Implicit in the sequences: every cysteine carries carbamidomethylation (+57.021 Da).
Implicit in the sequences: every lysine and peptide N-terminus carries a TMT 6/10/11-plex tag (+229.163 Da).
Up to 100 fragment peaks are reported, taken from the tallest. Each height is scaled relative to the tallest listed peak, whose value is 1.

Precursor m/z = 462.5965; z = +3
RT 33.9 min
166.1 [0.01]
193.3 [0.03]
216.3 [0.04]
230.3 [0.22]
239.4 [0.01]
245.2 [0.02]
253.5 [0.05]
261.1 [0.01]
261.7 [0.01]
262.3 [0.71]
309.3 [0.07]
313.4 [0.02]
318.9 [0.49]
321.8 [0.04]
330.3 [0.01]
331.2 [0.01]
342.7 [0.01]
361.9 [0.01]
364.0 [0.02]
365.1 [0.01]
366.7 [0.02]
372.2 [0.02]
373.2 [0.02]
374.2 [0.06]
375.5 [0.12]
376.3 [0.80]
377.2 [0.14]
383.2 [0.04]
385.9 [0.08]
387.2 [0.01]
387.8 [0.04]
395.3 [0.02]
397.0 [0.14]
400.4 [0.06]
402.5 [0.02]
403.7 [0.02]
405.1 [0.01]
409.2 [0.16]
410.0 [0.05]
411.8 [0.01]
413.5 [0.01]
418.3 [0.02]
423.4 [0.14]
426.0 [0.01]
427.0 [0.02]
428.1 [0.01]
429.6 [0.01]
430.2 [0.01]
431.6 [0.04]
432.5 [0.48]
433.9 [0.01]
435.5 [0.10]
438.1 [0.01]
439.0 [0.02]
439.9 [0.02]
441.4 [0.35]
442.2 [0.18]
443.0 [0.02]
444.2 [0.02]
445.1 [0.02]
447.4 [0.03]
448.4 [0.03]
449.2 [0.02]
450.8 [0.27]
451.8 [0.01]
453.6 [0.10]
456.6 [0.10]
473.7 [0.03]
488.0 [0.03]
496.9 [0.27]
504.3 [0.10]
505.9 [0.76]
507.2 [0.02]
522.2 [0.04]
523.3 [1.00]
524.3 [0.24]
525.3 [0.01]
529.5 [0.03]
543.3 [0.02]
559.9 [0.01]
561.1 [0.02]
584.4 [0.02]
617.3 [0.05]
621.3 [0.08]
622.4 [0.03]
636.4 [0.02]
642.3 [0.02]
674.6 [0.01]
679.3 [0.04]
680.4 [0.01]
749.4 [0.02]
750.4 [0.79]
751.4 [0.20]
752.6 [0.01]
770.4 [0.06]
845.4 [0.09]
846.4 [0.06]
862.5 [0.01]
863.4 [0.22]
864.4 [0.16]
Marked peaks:
y1 +K: 376.3
y2 +M(ox): 523.3
y2 2+: 262.3
y3 2+ +L: 318.9
y4 2+ +E: 383.2
b3 +YLD: 621.3
b4 +E: 750.4
b5 +L: 863.4
b5 2+: 432.5
b6 2+ +M(ox): 505.9
b5-H2O 2+: 423.4
b6-H2O 2+: 496.9
precursor-H2O 3+: 456.6
y1 isotope: 377.2
y2 isotope: 524.3
b3 isotope: 622.4
b4 isotope: 751.4
Suggested sequence: YLDELM(ox)K
Estimated probability: 0.75
Other candidates: something else (0.25)
Measured neutral mass: 1384.768 Da

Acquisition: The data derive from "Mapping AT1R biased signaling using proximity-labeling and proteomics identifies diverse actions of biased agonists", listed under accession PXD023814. Biological source: Homo sapiens. Sample details: material: cells (streptavidin-enriched proximity-labeled proteins); genotype: doxycycline-inducible AT1R-APEX overexpression; extract: biotin-streptavidin enrichment; method: TMT multiplexed labeling, Orbitrap. Proteins were subjected to digestion with trypsin. Which fragmentation method? CID. Fragment tolerance: 0.5 m/z.